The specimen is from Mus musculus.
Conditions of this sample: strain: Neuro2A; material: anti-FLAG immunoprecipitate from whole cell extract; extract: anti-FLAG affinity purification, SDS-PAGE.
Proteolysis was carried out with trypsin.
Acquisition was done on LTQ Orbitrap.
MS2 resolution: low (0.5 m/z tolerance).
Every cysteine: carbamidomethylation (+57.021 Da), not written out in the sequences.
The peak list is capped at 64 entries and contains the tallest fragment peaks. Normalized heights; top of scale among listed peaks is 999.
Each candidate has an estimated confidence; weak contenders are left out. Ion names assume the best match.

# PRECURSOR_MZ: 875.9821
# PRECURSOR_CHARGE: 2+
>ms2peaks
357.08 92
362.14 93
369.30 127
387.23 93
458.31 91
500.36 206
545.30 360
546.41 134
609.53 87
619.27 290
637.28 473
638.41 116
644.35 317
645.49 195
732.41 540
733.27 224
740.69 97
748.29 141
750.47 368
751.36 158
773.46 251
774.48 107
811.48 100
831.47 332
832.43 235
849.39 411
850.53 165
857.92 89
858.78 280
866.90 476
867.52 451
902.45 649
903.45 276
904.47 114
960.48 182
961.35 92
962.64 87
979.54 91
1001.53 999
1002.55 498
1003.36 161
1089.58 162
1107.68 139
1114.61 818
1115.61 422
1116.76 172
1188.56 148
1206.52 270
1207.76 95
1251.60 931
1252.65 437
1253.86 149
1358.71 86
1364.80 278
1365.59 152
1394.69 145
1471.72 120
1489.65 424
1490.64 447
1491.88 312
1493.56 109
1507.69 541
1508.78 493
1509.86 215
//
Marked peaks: {"357.08": "y3", "458.31": "y4", "545.30": "y5", "644.35": "y6", "773.46": "y7", "902.45": "y8", "1001.53": "y9", "1114.61": "y10", "1251.60": "y11", "1364.80": "y12", "811.48": "y14²⁺", "500.36": "b4", "637.28": "b5", "750.47": "b6", "849.39": "b7", "1107.68": "b9", "1206.52": "b10", "1394.69": "b12", "1507.69": "b13", "619.27": "b5-H2O", "732.41": "b6-H2O", "831.47": "b7-H2O", "960.48": "b8-H2O", "1089.58": "b9-H2O", "1188.56": "b10-H2O", "387.23": "b3 or y7²⁺", "866.90": "precursor-H2O²⁺", "546.41": "y5 isotope", "638.41": "b5 isotope", "751.36": "b6 isotope", "774.48": "y7 isotope", "850.53": "b7 isotope", "903.45": "y8 isotope", "961.35": "b8-H2O isotope", "1002.55": "y9 isotope", "1115.61": "y10 isotope", "1252.65": "y11 isotope", "1508.78": "b13 isotope"}
Top candidate: EKELHLVEEVSTLPK, probability 99%
Modified residues: none
Formula: C78H131N19O26
Mass error: -0.9 ppm
Cleavages seen: 12 of 14
Precursor neutral mass: 1749.950 Da
Order not shown by the fragments: K2-E3, P14-K15